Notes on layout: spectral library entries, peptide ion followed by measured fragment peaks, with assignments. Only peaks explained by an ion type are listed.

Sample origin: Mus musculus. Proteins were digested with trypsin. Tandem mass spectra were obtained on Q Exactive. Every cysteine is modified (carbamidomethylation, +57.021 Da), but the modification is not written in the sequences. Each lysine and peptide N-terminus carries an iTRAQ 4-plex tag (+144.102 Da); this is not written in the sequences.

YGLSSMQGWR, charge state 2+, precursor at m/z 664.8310
104.053 50 immonium M
136.076 101 immonium Y
145.108 511 cleaved tag
158.092 163 y1-NH3
159.092 250 immonium W
175.119 482 y1
216.113 54 internal GW-CO
244.108 116 internal GW
258.145 41 internal GLS
260.106 70 internal MQ
280.178 112 a1
308.173 176 b1
344.172 138 y2-NH3
361.198 52 y2
365.195 115 b2
401.193 109 y3-NH3
418.220 119 y3
450.283 295 a3
478.279 208 b3
529.251 109 y4-NH3
546.278 80 y4
547.301 84 b4-H2O
565.311 86 b4
634.333 158 b5-H2O
652.343 141 b5
677.321 95 y5
755.390 35 a6
764.352 199 y6
765.366 82 b6-H2O
783.387 57 b6
833.372 38 y7-H2O
851.383 533 y7
911.443 66 b7
964.467 161 y8
968.463 63 b8
1003.478 64 y9-H2O
1004.467 64 y9-NH3
1021.489 999 y9
1154.540 35 b9
Posterior probability: 0.99